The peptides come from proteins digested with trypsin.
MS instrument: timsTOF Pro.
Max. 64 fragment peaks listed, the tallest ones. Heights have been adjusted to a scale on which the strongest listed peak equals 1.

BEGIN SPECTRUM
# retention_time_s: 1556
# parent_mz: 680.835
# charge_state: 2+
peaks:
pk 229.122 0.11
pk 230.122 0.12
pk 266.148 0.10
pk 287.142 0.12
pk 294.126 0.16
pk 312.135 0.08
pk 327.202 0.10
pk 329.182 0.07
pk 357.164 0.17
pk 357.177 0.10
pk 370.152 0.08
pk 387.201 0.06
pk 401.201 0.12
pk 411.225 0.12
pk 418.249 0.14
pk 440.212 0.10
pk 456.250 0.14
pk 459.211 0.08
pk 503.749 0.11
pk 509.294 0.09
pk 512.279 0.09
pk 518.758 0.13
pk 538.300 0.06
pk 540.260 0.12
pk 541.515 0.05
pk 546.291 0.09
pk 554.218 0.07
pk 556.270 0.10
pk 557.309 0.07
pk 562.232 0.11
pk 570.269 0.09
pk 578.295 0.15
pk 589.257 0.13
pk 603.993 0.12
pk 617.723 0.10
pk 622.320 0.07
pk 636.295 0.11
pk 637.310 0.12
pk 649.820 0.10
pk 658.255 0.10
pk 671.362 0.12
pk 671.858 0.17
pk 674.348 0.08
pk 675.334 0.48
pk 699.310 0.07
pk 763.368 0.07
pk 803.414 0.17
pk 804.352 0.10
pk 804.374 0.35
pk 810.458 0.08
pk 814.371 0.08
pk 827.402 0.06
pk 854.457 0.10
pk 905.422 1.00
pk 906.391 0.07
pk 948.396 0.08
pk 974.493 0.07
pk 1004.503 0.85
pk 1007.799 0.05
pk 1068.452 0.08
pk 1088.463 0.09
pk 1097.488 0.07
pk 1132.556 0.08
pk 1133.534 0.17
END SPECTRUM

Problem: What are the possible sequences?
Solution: {"AGVEVTEEELQ[Deamidated]R": 0.95}

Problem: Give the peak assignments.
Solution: 329.182 a4+ | 357.177 b4+ | 456.250 b5+ | 459.211 internal-EVTE | 546.291 y4+ | 675.334 y5+ | 804.374 y6+ | 905.422 y7+ | 1004.503 y8+ | 1133.534 y9+

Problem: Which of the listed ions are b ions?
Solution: b4 and b5.